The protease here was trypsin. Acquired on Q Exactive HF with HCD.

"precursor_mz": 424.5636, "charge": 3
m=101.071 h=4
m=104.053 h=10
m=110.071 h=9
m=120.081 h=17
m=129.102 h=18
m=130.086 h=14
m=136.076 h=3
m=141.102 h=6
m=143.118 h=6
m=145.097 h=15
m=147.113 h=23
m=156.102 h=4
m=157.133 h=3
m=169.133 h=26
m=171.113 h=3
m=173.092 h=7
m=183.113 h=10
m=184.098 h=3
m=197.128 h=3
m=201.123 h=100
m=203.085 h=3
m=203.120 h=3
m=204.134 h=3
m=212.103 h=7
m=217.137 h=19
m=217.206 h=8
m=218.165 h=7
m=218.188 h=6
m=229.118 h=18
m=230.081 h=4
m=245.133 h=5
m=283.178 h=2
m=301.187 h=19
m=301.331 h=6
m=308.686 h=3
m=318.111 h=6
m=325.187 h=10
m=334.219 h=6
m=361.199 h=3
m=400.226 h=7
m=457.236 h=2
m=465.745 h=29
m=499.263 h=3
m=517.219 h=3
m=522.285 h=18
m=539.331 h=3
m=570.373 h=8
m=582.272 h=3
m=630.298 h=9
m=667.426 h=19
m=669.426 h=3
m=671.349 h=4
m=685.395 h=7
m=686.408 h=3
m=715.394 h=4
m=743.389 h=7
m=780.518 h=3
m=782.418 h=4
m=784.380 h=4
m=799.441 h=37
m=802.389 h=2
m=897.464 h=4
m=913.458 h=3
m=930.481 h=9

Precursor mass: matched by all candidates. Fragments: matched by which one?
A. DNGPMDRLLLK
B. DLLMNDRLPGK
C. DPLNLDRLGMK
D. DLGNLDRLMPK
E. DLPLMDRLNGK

Best fit: B
Matched b and y ions per candidate: 2 for A, 11 for B, 1 for C, 5 for D and 4 for E.

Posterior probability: 99%
Interpreted peaks: y1 (147.11) | y2 (204.13) | y3 (301.19) | y5 (570.37) | y6 (685.40) | y7 (799.44) | y7^2 (400.23) | y8 (930.48) | y8^2 (465.75) | y9^2 (522.29) | b2 (229.12) | y1-H2O (129.10) | y1-NH3 (130.09) | y3-H2O (283.18) | y7-NH3 (782.42) | y8-NH3 (913.46) | y8-NH3^2 (457.24) | a2 (201.12) | int(LM-CO) (217.14) | int(LM) (245.13) | int(NDRL) (499.26) | int(MNDR) (517.22) | immonium M (104.05)